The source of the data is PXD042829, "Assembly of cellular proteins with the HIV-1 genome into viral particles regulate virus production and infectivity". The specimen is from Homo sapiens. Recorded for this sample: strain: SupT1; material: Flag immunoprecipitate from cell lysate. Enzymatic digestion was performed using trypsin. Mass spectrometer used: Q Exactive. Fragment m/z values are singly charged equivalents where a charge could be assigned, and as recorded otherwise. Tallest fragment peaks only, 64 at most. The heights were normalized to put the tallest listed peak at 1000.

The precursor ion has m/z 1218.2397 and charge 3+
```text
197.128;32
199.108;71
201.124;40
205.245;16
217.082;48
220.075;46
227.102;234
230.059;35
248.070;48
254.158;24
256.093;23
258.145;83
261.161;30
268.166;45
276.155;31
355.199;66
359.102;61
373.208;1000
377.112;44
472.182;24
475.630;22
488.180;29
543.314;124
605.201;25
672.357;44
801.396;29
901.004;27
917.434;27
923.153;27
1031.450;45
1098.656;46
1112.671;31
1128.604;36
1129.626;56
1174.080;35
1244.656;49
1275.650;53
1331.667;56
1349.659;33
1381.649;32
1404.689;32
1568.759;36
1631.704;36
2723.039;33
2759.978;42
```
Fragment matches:
y2 276.16
y3 373.21
y5 543.31
y6 672.36
y7 801.40
y9 1031.45
y14 1631.70
b2 248.07
b3 377.11
y2-H2O 258.15
y3-H2O 355.20
b2-H2O 230.06
b3-H2O 359.10
a2 220.08
internal PV 197.13
internal EP-CO 199.11
internal VT 201.12
internal SE 217.08
internal EP 227.10
internal FL 261.16
internal GLP 268.17
internal PM(ox)DQ 488.18
Best hit: C(cam)SEGSFLLTTFPRPVTVEPM(ox)DQLDDEEGLPEK
Assignment confidence: 90%
Close rivals: n/a
Modifications: carbamidomethylation on C1 and oxidation on M20
Molecular formula: C158H246N38O57S2
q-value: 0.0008
Protein: Non-POU domain-containing octamer-binding protein (NONO, Q15233)
Location: 208-239
Measured neutral mass: 3651.697 Da
Order not shown by the fragments: C1-S2, G4-E18, P19-L23, G28-L29, E31-K32